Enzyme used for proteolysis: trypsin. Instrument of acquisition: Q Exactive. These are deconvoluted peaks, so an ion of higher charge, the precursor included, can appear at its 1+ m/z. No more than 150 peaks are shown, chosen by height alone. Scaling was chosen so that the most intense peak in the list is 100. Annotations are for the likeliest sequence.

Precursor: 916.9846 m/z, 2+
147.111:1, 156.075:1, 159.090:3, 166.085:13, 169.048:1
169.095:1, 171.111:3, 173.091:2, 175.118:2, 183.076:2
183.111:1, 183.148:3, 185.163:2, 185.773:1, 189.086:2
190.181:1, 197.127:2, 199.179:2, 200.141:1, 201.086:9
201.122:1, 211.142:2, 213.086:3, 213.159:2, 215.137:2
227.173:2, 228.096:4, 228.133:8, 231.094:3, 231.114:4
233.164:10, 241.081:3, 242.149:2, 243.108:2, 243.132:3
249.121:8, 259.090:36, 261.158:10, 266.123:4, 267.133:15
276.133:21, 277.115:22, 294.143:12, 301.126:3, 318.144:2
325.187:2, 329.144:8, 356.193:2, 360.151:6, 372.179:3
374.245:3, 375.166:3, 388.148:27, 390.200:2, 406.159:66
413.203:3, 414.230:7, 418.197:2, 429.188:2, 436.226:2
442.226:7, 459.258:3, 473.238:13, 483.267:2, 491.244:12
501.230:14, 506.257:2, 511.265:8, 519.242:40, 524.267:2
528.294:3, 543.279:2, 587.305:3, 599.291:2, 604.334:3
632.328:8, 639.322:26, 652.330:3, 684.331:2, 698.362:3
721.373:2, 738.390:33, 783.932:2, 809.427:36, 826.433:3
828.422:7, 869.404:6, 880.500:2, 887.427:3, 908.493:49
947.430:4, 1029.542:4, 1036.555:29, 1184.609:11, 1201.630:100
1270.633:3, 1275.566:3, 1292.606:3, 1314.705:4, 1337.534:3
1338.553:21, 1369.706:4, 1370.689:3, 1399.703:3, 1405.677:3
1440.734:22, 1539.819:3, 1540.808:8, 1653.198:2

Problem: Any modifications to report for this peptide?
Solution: No, nothing to report.

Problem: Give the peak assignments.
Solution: 166.085 y(1) | 171.111 int VA | 183.148 int IP-CO | 199.179 int LI-CO | 211.142 int IP | 227.173 int LI | 228.133 int QV | 231.094 a(2) | 233.164 int FL-CO | 241.081 b(2)-H2O | 259.090 b(2) | 261.158 int FL | 266.123 int HQ | 276.133 y(2)-H2O | 277.115 y(2)-NH3 | 294.143 y(2) | 301.126 int YH | 388.148 b(3)-H2O | 390.200 int EFL | 406.159 b(3) | 429.188 int YHQ | 436.226 int HQVA | 491.244 a(4) | 501.230 b(4)-H2O | 511.265 int PIYH | 519.242 b(4) | 604.334 a(5) | 632.328 b(5) | 639.322 int PIYHQ | 738.390 int PIYHQV | 828.422 y(7) | 1184.609 y(10)-NH3 | 1201.630 y(10) | 1270.633 b(10) | 1314.705 y(11) | 1369.706 b(11) | 1440.734 b(12) | 1539.819 b(13)

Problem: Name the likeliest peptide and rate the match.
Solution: EEFLIPIYHQVAVQF
ID confidence: 99%

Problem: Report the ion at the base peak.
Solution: m/z 1201.630 is identified as y(10), representing the last 10 residues (PIYHQVAVQF), charge 1+.